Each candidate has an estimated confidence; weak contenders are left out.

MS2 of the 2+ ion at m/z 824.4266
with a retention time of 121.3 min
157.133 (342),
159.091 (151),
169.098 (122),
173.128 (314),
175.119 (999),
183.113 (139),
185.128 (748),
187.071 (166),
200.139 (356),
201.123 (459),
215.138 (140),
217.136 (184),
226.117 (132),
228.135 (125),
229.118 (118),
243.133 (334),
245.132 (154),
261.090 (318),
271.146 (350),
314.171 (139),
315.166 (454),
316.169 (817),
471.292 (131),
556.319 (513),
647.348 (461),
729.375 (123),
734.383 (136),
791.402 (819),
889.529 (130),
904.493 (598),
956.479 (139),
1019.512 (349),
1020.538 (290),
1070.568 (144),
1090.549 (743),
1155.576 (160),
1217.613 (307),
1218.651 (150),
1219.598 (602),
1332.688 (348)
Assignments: 157.133 a2+ | 175.119 y1+ | 185.128 b2+ | 187.071 int(AD) | 201.123 int(DL-CO) | 215.138 int(LE-CO) | 217.136 int(ML-CO) | 229.118 int(DL) | 243.133 int(LE) | 245.132 int(ML) | 314.171 int(LEA) | 316.169 b3+ | 647.348 y5+ | 734.383 y6+ | 791.402 y7+ | 904.493 y8+ | 1019.512 y9+ | 1090.549 y10+ | 1219.598 y11+ | 1332.688 y12+
Top candidate: IAMLEADLGSPLFDR [very strong]
Modified residues: none
Elemental formula: C73H118N18O23S
Calculated monoisotopic mass: 1646.8338 Da
Precursor error: +2.9 ppm
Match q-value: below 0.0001
Precursor neutral mass: 1646.839 Da
Residues whose order the peaks leave open: I1-A2, P11-D14

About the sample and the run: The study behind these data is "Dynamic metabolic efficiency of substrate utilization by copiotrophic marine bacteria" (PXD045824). Species listed for the study: Alteromonas macleodii and Ruegeria pomeroyi DSS-3. The digestion used trypsin. The instrument used was Orbitrap Fusion.